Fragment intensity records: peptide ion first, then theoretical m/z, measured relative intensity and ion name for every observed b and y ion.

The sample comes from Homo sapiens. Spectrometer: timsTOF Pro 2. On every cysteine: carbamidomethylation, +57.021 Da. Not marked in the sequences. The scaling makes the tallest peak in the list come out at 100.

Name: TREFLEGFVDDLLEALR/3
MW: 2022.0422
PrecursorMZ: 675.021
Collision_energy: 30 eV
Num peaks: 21
357.729 92 y6++
359.240 51 y3+
387.199 16 b3+
488.283 100 y4+
490.745 49 b8++
522.290 81 y9++
534.267 69 b4+
597.793 38 b10++
601.367 55 y5+
647.351 42 b5+
655.307 34 b11++
714.451 16 y6+
776.394 70 b6+
829.478 37 y7+
833.415 66 b7+
944.505 56 y8+
980.484 15 b8+
1043.573 48 y9+
1079.552 53 b9+
1309.606 15 b11+
1422.690 19 b12+

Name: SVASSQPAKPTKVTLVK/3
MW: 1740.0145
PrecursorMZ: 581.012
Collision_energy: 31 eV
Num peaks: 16
258.145 12 b3+
345.177 27 b4+
443.292 38 y8++
460.313 31 y4+
477.256 29 b10++
542.858 86 y10++
591.384 93 y11++
687.476 76 y6+
698.930 56 y13++
742.446 100 y14++
748.428 60 b15++
777.964 69 y15++
885.577 67 y8+
1013.672 57 y9+
1084.709 49 y10+
1181.762 50 y11+

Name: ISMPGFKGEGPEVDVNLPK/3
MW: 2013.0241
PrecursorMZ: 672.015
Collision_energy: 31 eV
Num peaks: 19
244.166 25 y2+
471.293 58 y4+
505.779 72 y9++
551.273 29 b11++
570.361 49 y5+
615.795 28 b12++
627.322 38 y12++
685.388 48 y6+
691.370 100 y13++
784.456 62 y7+
841.941 60 y16++
907.461 91 y17++
913.499 29 y8+
950.977 94 y18++
1004.487 12 b10+
1010.552 27 y9+
1067.573 27 y10+
1196.616 14 y11+
1253.637 54 y12+